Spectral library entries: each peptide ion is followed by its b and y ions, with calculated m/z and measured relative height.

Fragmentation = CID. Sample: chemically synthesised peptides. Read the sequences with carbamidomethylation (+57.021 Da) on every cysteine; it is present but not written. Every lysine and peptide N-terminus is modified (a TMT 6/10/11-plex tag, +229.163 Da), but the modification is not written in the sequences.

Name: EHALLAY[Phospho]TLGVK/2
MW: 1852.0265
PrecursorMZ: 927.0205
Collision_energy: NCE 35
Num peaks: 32
359.2128 320 b1
376.2757 769 y1
475.3441 210 y2
495.2672 20 y6++
496.2717 390 b2
532.3656 559 y3
554.2755 20 b7++
567.3088 719 b3
587.3278 20 y8++
604.7993 20 b8++
643.8698 30 y9++
645.4497 230 y4
661.3414 10 b9++
679.3883 70 y10++
680.3929 999 b4
689.8521 50 b10++
739.3863 30 b11++
746.4974 350 y5
747.9178 190 y11++
793.4769 889 b5
864.5141 709 b6
989.5270 410 y6
1060.5641 799 y7
1107.5437 210 b7
1173.6482 919 y8
1208.5914 70 b8
1286.7323 519 y9
1321.6754 260 b9
1357.7694 280 y10
1378.6969 200 b10
1477.7654 529 b11
1494.8282 280 y11

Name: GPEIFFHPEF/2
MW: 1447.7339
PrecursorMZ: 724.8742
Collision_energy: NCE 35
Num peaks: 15
287.1917 10 b1
295.1288 10 y2
392.1816 390 y3
513.2870 50 b3
529.2405 240 y4
533.2556 10 y8++
577.8134 70 b8++
626.3711 100 b4
642.3347 649 b9++
676.3090 30 y5
773.4395 150 b5
823.3774 30 y6
920.5079 460 b6
936.4614 20 y7
1057.5668 999 b7

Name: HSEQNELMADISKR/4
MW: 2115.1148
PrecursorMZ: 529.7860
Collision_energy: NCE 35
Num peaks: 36
175.1190 40 y1
227.6342 20 b2++
283.1781 40 y5+++
292.1555 100 b3++
310.2081 30 y3++
350.5374 10 y7+++
356.1848 220 b4++
366.7501 719 y4++
367.2291 380 b1
388.2320 20 y8+++
413.2063 220 b5++
424.2636 100 y5++
431.2462 20 y9+++
454.2611 70 b2
459.7821 350 y6++
469.2605 170 y10+++
477.7276 539 b6++
511.9467 130 y11+++
534.2696 60 b7++
554.9609 30 y12+++
581.8444 999 y8++
583.3038 410 b3
583.9716 90 y13+++
599.7899 80 b8++
619.4089 10 y3
635.3084 40 b9++
646.3657 330 y9++
692.8218 210 b10++
703.3871 490 y10++
711.3623 110 b4
732.4929 20 y4
749.3639 10 b11++
767.4164 140 y11++
825.4053 10 b5
875.4538 20 y13++
954.4478 20 b6